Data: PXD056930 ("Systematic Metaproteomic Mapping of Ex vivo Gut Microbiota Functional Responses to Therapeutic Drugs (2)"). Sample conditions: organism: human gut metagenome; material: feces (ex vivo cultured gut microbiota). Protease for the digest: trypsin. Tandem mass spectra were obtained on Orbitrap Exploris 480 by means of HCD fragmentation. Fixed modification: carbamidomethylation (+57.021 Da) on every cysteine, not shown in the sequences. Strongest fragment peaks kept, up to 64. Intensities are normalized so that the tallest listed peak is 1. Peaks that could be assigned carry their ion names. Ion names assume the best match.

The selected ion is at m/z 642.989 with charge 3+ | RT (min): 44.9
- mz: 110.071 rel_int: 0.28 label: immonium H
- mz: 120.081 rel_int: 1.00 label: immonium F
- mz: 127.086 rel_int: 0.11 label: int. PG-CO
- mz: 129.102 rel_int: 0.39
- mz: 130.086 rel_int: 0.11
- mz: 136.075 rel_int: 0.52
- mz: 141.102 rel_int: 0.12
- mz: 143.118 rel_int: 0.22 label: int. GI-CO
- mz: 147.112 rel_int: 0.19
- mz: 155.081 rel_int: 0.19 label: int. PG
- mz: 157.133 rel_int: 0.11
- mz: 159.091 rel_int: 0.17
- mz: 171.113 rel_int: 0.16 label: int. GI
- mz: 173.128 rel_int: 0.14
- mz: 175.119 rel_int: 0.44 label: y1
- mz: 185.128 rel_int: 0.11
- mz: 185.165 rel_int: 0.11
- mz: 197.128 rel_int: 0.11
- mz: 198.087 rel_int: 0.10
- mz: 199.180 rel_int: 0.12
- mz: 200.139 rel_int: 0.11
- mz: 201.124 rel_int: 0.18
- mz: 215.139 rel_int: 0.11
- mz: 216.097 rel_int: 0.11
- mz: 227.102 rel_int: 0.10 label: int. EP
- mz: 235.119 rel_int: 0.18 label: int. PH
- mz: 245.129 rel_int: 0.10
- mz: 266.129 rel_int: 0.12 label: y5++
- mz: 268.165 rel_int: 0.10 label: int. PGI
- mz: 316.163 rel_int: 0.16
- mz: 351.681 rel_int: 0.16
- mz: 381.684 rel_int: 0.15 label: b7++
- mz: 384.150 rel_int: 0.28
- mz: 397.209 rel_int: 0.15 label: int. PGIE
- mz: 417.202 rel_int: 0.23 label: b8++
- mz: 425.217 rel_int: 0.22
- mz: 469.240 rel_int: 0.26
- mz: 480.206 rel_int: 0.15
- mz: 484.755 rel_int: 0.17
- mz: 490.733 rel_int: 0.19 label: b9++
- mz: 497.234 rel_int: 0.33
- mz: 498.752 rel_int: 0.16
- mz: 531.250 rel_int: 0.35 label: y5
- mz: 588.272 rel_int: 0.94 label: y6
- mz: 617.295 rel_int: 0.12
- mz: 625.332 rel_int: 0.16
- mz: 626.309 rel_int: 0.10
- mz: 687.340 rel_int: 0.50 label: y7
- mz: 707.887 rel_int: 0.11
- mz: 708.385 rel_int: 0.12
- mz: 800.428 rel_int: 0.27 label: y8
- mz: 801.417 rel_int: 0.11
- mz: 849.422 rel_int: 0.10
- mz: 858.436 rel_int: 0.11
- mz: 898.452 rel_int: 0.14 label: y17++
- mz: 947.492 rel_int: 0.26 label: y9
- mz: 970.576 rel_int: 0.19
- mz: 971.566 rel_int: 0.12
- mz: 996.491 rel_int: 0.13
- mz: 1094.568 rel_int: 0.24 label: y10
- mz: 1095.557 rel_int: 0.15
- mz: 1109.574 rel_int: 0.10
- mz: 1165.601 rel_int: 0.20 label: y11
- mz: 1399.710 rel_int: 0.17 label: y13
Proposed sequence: MPGIEPHAFFLVGPSGDR (0.99)
Mods: none; Chemical formula: C88H131N23O24S; Theoretical neutral mass: 1925.9458 Da; Share of listed intensity explained: 51%; Bonds covered: 10 of 17; Observed mass: 1925.945 Da; Stretches of unproven order: P2-E5, P6-H7, P14-D17